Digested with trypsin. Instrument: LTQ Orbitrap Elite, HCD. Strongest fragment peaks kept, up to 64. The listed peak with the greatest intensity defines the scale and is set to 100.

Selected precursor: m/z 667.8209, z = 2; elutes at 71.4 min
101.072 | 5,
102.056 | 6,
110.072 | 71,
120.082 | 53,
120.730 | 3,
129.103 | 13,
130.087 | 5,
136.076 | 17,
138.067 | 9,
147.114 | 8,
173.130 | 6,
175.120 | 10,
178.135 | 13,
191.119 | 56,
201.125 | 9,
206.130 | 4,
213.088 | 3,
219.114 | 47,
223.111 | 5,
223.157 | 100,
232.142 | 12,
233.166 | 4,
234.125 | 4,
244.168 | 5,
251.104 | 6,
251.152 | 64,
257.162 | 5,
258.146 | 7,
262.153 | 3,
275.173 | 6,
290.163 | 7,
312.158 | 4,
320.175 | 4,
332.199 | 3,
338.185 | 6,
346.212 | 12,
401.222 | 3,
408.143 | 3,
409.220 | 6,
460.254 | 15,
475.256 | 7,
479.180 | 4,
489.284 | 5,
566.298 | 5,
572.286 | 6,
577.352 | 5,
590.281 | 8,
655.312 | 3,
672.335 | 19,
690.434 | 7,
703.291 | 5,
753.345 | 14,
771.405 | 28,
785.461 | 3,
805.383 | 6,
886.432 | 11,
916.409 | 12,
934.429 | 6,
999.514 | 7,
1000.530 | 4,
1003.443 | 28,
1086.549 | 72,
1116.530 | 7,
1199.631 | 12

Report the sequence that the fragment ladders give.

The neutral mass of the precursor (m/z 667.8209, 2+) is 1333.627 Da.

y fragments, read from the C-terminus, starting with one water and one proton (19.018):
y1 147.114: +128.096 = K
y2 275.173: +128.059 = Q
y3 346.212: +71.039 = A
y4 475.256: +129.044 = E
y5 590.281: +115.025 = D
y6 753.345: +163.064 = Y
y7 916.409: +163.064 = Y
y8 1003.443: +87.034 = S
y9 1116.530: +113.087 = L/I
The whole peptide (MH+) lies 218.10 above the last y ion, matching a gap that may be A + F (this step gives no order)

Reading the b ions from the N-terminus, with a proton (1.007) as the start:
b2 219.114: +218.107 = a gap that may be A + F (this step gives no order)
b3 332.199: +113.085 = L/I

From these steps alone: [gap 218.107]LSYYDEAQK. Mass does not tell L from I, so L stands for either.

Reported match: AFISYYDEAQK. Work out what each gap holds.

The gap of 218.107 is AF, calculated 218.106.
Whole peptide: calculated 1333.619 Da, measured 1333.627.

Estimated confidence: 0.99
Ion assignments:
101.072 immonium Q
102.056 immonium E
120.082 immonium F
129.103 y_1-H2O
130.087 y_1-NH3
136.076 immonium Y
147.114 y_1
191.119 a_2
219.114 b_2
257.162 y_2-H2O
258.146 y_2-NH3
275.173 y_2
332.199 b_3
346.212 y_3
401.222 b_4-H2O
408.143 internal YDE
475.256 y_4
479.180 internal YDEA
590.281 y_5
753.345 y_6
916.409 y_7
1003.443 y_8
1116.530 y_9